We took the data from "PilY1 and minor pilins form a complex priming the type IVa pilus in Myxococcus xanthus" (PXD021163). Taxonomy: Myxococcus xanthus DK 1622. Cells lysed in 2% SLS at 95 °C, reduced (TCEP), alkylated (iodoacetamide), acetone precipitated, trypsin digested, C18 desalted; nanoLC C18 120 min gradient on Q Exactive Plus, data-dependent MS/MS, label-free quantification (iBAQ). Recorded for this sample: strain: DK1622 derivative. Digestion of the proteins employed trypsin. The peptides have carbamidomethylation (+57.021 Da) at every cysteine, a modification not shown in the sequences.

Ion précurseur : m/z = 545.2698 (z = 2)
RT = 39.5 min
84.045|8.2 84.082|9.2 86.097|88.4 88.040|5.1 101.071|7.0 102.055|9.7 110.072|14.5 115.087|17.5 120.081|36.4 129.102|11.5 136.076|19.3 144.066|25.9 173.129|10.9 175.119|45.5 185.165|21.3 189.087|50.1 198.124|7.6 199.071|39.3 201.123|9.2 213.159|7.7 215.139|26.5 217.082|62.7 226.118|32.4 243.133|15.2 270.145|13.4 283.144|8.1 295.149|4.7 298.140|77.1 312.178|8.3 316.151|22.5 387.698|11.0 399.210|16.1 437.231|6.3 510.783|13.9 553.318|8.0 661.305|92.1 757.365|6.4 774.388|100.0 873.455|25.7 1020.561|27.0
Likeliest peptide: DTVLDFSHR, probability 0.99
Modified residues: none; Formula: C47H72N14O16; Calculated monoisotopic mass: 1088.5251 Da; Precursor error: -0.0 ppm; Explained intensity: 75%; Cleavages seen: 6 of 8; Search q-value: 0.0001; Source protein: Ferritin (MXAN_5416, Q1D1B0); Precursor neutral mass: 1088.525 Da
Assignments: 86.097 (imm(L/I)), 88.040 (a1), 110.072 (imm(H)), 120.081 (imm(F)), 173.129 (TV-CO internal), 175.119 (y1), 185.165 (VL-CO internal), 189.087 (a2), 199.071 (b2-H2O), 201.123 (TV internal), 213.159 (VL internal), 217.082 (b2), 295.149 (y2-NH3), 298.140 (b3-H2O), 312.178 (y2), 316.151 (b3), 387.698 (y6++), 399.210 (y3), 437.231 (y7++), 661.305 (y5), 757.365 (y6-NH3), 774.388 (y6), 873.455 (y7)